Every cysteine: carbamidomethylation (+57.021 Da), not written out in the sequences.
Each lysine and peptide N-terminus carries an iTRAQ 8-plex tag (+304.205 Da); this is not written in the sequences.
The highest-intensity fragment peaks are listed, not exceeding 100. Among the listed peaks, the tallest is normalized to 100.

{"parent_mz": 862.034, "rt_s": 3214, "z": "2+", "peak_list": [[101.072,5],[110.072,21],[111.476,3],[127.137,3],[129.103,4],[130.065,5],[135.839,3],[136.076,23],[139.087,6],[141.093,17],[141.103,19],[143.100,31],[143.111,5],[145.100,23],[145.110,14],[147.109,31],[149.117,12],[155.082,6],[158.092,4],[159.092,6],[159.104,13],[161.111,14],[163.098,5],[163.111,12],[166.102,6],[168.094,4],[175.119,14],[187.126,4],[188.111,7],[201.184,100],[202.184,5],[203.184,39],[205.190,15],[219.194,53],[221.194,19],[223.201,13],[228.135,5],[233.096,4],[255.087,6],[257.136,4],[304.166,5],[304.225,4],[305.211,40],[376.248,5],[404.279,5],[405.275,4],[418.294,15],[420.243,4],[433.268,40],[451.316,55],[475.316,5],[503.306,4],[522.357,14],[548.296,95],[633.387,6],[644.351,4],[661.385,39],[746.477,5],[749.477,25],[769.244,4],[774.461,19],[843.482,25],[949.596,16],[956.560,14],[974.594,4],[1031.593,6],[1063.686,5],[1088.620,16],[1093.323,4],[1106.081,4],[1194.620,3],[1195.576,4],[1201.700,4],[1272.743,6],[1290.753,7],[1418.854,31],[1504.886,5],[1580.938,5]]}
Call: QDLLSLGGLAK
Reliability: near certain, 99%
Competing matches: none found
Formula: C63[13C]14H135N19[15N]2O22
Intensity explained: 39%
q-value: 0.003
Observed mass: 1722.053 Da
Fragment assignments: 101.072 is imm Q, 228.135 is internal LGG, 305.211 is intact tag, 405.275 is a1, 433.268 is b1, 451.316 is y1, 522.357 is y2, 548.296 is b2, 633.387 is a3, 644.351 is b3-NH3, 661.385 is b3, 749.477 is y5, 774.461 is b4, 843.482 is b5-H2O, 949.596 is y7, 956.560 is b6-H2O, 974.594 is b6, 1031.593 is b7, 1088.620 is b8, 1201.700 is b9, 1272.743 is b10

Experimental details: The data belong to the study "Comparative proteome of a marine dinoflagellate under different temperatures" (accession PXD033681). The sample derives from Prorocentrum donghaiense. Conditions of this sample: material: cells; medium: K medium in filtered seawater (30 psu); itraq mix: 19, 22, 25 and 28 °C, two biological replicates each. The peptides come from proteins digested with trypsin. Tandem mass spectra were obtained on Q Exactive by means of HCD fragmentation.